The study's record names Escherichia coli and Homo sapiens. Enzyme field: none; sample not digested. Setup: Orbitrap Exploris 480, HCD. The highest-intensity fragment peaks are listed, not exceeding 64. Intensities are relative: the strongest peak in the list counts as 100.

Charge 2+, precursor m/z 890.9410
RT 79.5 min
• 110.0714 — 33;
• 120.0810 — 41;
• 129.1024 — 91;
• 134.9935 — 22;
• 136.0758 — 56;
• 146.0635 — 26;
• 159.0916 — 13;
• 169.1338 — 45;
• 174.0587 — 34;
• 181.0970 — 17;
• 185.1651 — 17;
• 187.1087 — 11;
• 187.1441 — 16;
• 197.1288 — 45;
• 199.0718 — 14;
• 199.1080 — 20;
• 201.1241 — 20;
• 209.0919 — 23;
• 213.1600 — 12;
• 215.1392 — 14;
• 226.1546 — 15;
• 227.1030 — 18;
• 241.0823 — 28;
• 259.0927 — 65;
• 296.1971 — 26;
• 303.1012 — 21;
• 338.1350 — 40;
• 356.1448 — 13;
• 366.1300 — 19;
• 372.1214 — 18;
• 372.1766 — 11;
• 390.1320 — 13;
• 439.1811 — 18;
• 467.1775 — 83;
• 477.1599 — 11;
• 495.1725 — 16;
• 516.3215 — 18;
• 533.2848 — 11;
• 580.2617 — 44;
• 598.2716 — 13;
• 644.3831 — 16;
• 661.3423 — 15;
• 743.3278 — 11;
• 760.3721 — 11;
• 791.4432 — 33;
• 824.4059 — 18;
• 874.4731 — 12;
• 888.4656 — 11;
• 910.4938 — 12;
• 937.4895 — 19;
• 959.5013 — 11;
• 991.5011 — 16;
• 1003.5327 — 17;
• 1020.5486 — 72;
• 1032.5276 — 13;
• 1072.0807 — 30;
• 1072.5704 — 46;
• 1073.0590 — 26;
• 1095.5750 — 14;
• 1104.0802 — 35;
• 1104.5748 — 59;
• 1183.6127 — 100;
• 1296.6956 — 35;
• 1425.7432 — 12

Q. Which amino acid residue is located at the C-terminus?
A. Glutamate [E].

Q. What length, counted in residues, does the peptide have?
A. It contains 14 residues.

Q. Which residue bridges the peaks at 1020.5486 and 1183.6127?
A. That is a gap of 163.0641, so it matches tyrosine (Y) (residue mass 163.0633).

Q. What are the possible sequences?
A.
1. EPEELYQTFQRIVE: 99%

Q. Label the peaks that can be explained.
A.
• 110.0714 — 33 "?";
• 120.0810 — 41 "immonium F";
• 129.1024 — 91 "?";
• 134.9935 — 22 "?";
• 136.0758 — 56 "immonium Y";
• 146.0635 — 26 "?";
• 159.0916 — 13 "?";
• 169.1338 — 45 "?";
• 174.0587 — 34 "?";
• 181.0970 — 17 "?";
• 185.1651 — 17 "?";
• 187.1087 — 11 "?";
• 187.1441 — 16 "?";
• 197.1288 — 45 "?";
• 199.0718 — 14 "?";
• 199.1080 — 20 "a2";
• 201.1241 — 20 "?";
• 209.0919 — 23 "b2-H2O";
• 213.1600 — 12 "?";
• 215.1392 — 14 "?";
• 226.1546 — 15 "?";
• 227.1030 — 18 "b2";
• 241.0823 — 28 "?";
• 259.0927 — 65 "?";
• 296.1971 — 26 "?";
• 303.1012 — 21 "?";
• 338.1350 — 40 "b3-H2O";
• 356.1448 — 13 "b3";
• 366.1300 — 19 "?";
• 372.1214 — 18 "?";
• 372.1766 — 11 "int EEL";
• 390.1320 — 13 "?";
• 439.1811 — 18 "?";
• 467.1775 — 83 "b4-H2O";
• 477.1599 — 11 "?";
• 495.1725 — 16 "?";
• 516.3215 — 18 "?";
• 533.2848 — 11 "int TFQR";
• 580.2617 — 44 "b5-H2O";
• 598.2716 — 13 "b5";
• 644.3831 — 16 "?";
• 661.3423 — 15 "?";
• 743.3278 — 11 "b6-H2O";
• 760.3721 — 11 "?";
• 791.4432 — 33 "y6";
• 824.4059 — 18 "?";
• 874.4731 — 12 "y7-H2O";
• 888.4656 — 11 "?";
• 910.4938 — 12 "?";
• 937.4895 — 19 "?";
• 959.5013 — 11 "?";
• 991.5011 — 16 "?";
• 1003.5327 — 17 "y8-NH3";
• 1020.5486 — 72 "y8";
• 1032.5276 — 13 "?";
• 1072.0807 — 30 "?";
• 1072.5704 — 46 "?";
• 1073.0590 — 26 "?";
• 1095.5750 — 14 "?";
• 1104.0802 — 35 "?";
• 1104.5748 — 59 "?";
• 1183.6127 — 100 "y9";
• 1296.6956 — 35 "y10";
• 1425.7432 — 12 "y11"

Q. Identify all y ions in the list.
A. y6, y8, y9, y10 and y11.

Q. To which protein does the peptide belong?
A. Elongation factor 2 (EEF2, P13639, Homo sapiens), residues 170 to 183.